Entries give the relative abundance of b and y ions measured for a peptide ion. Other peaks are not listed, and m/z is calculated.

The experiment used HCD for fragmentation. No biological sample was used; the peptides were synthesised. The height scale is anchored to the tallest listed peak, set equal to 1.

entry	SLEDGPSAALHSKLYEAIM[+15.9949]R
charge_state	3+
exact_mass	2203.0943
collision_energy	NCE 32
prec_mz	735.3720
175.12:0.29 (y1)|201.12:1.00 (b2)|330.17:0.11 (b3)|445.19:0.09 (b4)
506.28:0.17 (y4)|632.33:0.14 (y10 2+)|635.32:0.19 (y5)|688.87:0.13 (y11 2+)
724.39:0.13 (y12 2+)|759.91:0.11 (y13 2+)|798.38:0.24 (y6)|803.42:0.11 (y14 2+)
851.95:0.49 (y15 2+)|880.46:0.84 (y16 2+)|911.47:0.21 (y7)|937.98:0.51 (y17 2+)
1002.50:0.71 (y18 2+)|1039.56:0.09 (y8)|1126.59:0.26 (y9)|1263.65:0.26 (y10)
1376.74:0.09 (y11)
$$$$

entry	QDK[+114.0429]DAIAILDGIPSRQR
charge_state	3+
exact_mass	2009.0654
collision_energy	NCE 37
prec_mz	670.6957
175.12:0.14 (y1)|244.09:0.03 (b2)|303.18:0.04 (y2)|322.19:0.18 (y5 2+)
378.73:0.02 (y6 2+)|407.24:1.00 (y7 2+)|464.75:0.05 (y8 2+)|486.23:0.02 (b3)
521.29:0.11 (y9 2+)|546.31:0.03 (y4)|577.84:0.14 (y10 2+)|613.35:0.61 (y11 2+)
643.36:0.18 (y5)|669.90:0.31 (y12 2+)|705.41:0.42 (y13 2+)|762.93:0.43 (y14 2+)
813.47:0.16 (y7)|884.00:0.03 (y15 2+)|928.50:0.05 (y8)|941.51:0.04 (y16 2+)
1041.58:0.04 (y9)
$$$$

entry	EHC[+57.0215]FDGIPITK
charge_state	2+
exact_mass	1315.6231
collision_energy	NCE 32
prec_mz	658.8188
147.11:0.14 (y1)|248.16:0.50 (y2)|267.11:0.50 (b2)|361.24:0.05 (y3)
427.14:0.20 (b3)|458.30:1.00 (y4)|478.70:0.01 (b8 2+)|571.38:0.02 (y5)
574.21:0.02 (b4)|594.30:0.17 (y10 2+)|628.40:0.14 (y6)|689.23:0.04 (b5)
743.43:0.10 (y7)|746.26:0.11 (b6)|859.34:0.31 (b7)|890.50:0.17 (y8)
956.39:0.02 (b8)|1050.53:0.31 (y9)|1069.48:0.03 (b9)
$$$$

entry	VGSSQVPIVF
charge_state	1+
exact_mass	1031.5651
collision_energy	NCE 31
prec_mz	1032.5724
157.10:0.04 (b2)|244.13:0.08 (b3)|265.15:0.43 (y2)|459.22:0.79 (b5)
475.29:1.00 (y4)|558.29:0.66 (b6)|574.36:0.14 (y5)|768.43:0.24 (b8)
867.49:0.07 (b9)
$$$$

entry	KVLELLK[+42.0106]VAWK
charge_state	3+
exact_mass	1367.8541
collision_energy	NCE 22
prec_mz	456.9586
147.11:0.12 (y1)|252.15:0.16 (y4 2+)|292.19:0.01 (b5 2+)|333.19:0.21 (y2)
337.21:0.31 (y5 2+)|341.25:0.03 (b3)|348.74:0.06 (b6 2+)|393.75:0.28 (y6 2+)
404.23:0.48 (y3)|433.79:0.44 (b7 2+)|450.29:0.06 (y7 2+)|470.30:0.24 (b4)
483.32:0.10 (b8 2+)|503.30:1.00 (y4)|518.84:0.05 (b9 2+)|583.38:0.88 (b5)
611.88:0.02 (b10 2+)|673.40:0.93 (y5)|696.47:0.30 (b6)|786.49:0.17 (y6)
866.57:0.20 (b7)|965.64:0.03 (b8)|1036.68:0.04 (b9)
$$$$

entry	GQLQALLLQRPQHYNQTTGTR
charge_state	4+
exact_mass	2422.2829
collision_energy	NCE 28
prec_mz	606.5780
175.12:0.05 (y1)|186.09:0.91 (b2)|299.17:0.20 (b3)|333.19:0.02 (y3)
434.24:0.04 (y4)|470.73:0.02 (y8 2+)|498.27:0.03 (b5)|529.60:0.03 (y13 3+)
535.28:0.07 (y5)|539.26:0.03 (y9 2+)|549.64:0.06 (b14 3+)|567.29:0.15 (y14 3+)
604.99:0.23 (y15 3+)|611.35:0.02 (b6)|642.68:0.39 (y16 3+)|651.81:0.05 (y11 2+)
663.34:0.05 (y6)|666.36:1.00 (y17 3+)|697.71:0.08 (b18 3+)|709.05:0.46 (y18 3+)
716.72:0.02 (b19 3+)|729.86:0.11 (y12 2+)|746.74:0.72 (y19 3+)|750.40:0.01 (b20 3+)
777.38:0.10 (y7)|793.89:0.24 (y13 2+)|850.43:0.43 (y14 2+)|906.98:0.36 (y15 2+)
940.45:0.05 (y8)|963.52:0.19 (y16 2+)|999.04:0.36 (y17 2+)|1302.62:0.02 (y11)
$$$$

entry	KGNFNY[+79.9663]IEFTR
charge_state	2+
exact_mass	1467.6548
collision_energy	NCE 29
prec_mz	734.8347
175.12:0.49 (y1)|186.12:0.25 (b2)|276.17:0.43 (y2)|300.17:0.17 (b3)
423.24:0.56 (y3)|447.24:0.09 (b4)|552.28:0.40 (y4)|665.36:0.43 (y5)
804.31:0.07 (b6)|908.39:0.46 (y6)|917.39:0.15 (b7)|1022.43:0.88 (y7)
1046.43:0.22 (b8)|1169.50:0.47 (y8)|1193.50:0.19 (b9)|1283.55:0.32 (y9)
1294.55:0.08 (b10)|1340.57:1.00 (y10)
$$$$

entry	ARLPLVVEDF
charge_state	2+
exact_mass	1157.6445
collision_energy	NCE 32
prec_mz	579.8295
166.09:0.47 (y1)|228.15:0.04 (b2)|281.11:0.42 (y2)|325.72:0.04 (b6 2+)
341.23:0.05 (b3)|375.26:0.03 (b7 2+)|410.16:0.04 (y3)|509.22:0.02 (y4)
551.37:0.28 (b5)|650.43:1.00 (b6)|749.50:0.55 (b7)|878.55:0.55 (b8)
993.57:0.33 (b9)
$$$$

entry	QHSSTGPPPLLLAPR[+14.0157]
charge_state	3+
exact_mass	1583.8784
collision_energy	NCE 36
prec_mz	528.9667
189.13:0.18 (y1)|266.12:0.07 (b2)|286.19:0.14 (y2)|299.63:0.02 (b6 2+)
348.16:0.22 (b7 2+)|353.16:0.04 (b3)|357.22:0.33 (y3)|396.69:0.37 (b8 2+)
397.27:0.05 (y7 2+)|445.21:0.07 (b9 2+)|445.79:0.21 (y8 2+)|470.31:0.70 (y4)
494.32:0.02 (y9 2+)|501.75:0.02 (b10 2+)|583.39:0.65 (y5)|598.26:0.92 (b6)
695.31:0.10 (b7)|696.48:0.33 (y6)|792.36:0.03 (b8)|793.53:1.00 (y7)
890.58:0.41 (y8)|1002.50:0.06 (b10)|1115.58:0.02 (b11)
$$$$

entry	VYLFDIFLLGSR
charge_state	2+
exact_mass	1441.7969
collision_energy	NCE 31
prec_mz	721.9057
175.12:0.06 (y1)|262.15:0.04 (y2)|263.14:0.86 (b2)|319.17:0.19 (y3)
376.22:0.19 (b3)|432.26:0.14 (y4)|545.34:0.19 (y5)|638.32:0.04 (b5)
692.41:0.50 (y6)|751.40:0.01 (b6)|805.49:0.38 (y7)|920.52:0.74 (y8)
1067.59:1.00 (y9)|1180.67:0.75 (y10)|1181.66:0.14 (b10)|1343.74:0.09 (y11)
$$$$

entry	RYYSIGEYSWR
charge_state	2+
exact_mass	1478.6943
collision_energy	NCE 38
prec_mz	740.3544
175.12:1.00 (y1)|320.17:0.07 (b2)|361.20:0.15 (y2)|448.23:0.11 (y3)
483.24:0.06 (b3)|570.27:0.16 (b4)|611.29:0.49 (y4)|683.35:0.16 (b5)
797.36:0.35 (y6)|869.42:0.85 (b7)|910.44:0.17 (y7)|997.47:0.38 (y8)
1032.48:0.19 (b8)|1119.51:0.29 (b9)|1160.54:0.41 (y9)|1305.59:0.06 (b10)
1323.60:0.39 (y10)
$$$$